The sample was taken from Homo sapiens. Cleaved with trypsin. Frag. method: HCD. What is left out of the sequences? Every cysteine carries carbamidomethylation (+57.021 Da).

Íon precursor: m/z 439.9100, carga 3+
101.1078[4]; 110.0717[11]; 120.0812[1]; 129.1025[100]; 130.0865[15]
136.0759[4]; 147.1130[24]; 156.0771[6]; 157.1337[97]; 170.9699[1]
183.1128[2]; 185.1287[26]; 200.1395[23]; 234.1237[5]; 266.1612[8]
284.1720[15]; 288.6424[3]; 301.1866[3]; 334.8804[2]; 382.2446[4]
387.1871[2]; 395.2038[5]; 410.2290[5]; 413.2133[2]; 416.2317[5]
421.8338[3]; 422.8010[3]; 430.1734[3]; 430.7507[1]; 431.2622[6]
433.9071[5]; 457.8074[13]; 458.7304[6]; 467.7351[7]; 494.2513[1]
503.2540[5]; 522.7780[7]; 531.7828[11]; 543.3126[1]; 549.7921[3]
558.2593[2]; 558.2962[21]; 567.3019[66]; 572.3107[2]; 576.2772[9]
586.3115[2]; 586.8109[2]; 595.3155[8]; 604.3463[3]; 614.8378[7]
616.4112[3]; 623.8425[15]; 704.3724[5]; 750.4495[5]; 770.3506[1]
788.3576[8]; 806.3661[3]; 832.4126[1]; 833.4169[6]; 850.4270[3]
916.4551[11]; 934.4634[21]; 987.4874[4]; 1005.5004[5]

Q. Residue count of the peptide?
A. Length: 11 residues.

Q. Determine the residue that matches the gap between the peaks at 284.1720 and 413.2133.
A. The peaks are 129.0413 apart, matching glutamate (E) with residue mass 129.0426.

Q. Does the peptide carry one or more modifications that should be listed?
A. The answer is no.

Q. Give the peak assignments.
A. 147.1130 is y1, 284.1720 is y2, 413.2133 is y3, 576.2772 is y4, 288.6424 is y4²⁺, 704.3724 is y5, 833.4169 is y6, 934.4634 is y7, 467.7351 is y7²⁺, 531.7828 is y8²⁺, 567.3019 is y9²⁺, 623.8425 is y10²⁺, 416.2317 is y10³⁺, 185.1287 is b2, 586.3115 is b10²⁺, 129.1025 is y1-H2O, 130.0865 is y1-NH3, 266.1612 is y2-H2O, 395.2038 is y3-H2O, 916.4551 is y7-H2O, 458.7304 is y7-H2O²⁺, 522.7780 is y8-H2O²⁺, 558.2962 is y9-H2O²⁺, 614.8378 is y10-H2O²⁺, 157.1337 is a2, 433.9071 is precursor-H2O³⁺, 200.1395 is int(AK), 301.1866 is int(AKT), 430.1734 is int(YEH), 101.1078 is immonium K, 110.0717 is immonium H, 136.0759 is immonium Y, 586.8109 is b10²⁺ iso1

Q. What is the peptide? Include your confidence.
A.
1) ALAKTEKYEHK	0.99